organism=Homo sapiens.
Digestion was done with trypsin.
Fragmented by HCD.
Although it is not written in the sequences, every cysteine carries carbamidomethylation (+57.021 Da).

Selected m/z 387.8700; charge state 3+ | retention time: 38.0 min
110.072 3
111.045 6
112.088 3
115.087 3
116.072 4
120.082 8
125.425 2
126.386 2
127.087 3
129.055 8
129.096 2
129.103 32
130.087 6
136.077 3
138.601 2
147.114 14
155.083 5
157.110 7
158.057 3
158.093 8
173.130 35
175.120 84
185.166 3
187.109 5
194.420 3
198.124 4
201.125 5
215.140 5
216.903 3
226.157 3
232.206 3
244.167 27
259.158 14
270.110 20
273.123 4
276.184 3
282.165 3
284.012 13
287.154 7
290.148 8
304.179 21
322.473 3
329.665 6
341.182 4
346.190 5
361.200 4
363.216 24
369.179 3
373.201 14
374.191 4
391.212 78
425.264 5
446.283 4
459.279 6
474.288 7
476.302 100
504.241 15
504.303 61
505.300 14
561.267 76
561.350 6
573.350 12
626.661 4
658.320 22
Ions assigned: 175.120 (y1 +R), 290.148 (y2 +D), 504.241 (y4 +DV), 561.267 (y5 +G), 658.320 (y6 +P), 329.665 (y6^2), 304.179 (b2 +RF), 391.212 (b3 +S), 157.110 (y1-18), 158.093 (y1-17), 273.123 (y2-17), 287.154 (b2-17), 373.201 (b3-18), 276.184 (a2), 363.216 (a3), 127.087 (internal PG-28), 155.083 (internal PG), 173.130 (internal SL-28), 201.125 (internal SL), 270.110 (internal PGD), 369.179 (internal PGDV), 112.088 (R-17 immonium), 120.082 (F immonium)
Peptide: RFSLPGDVDR, probability 0.90
Modifications: none
Calculated mass: 1160.5938 Da
Intensity explained: 52%
Bond coverage: 7 of 9
From protein: All trans-polyprenyl-diphosphate synthase PDSS1 (PDSS1, Q5T2R2)
Taxon: Homo sapiens
Measured neutral mass: 1160.588 Da
Stretches of unproven order: R1-F2, D7-V8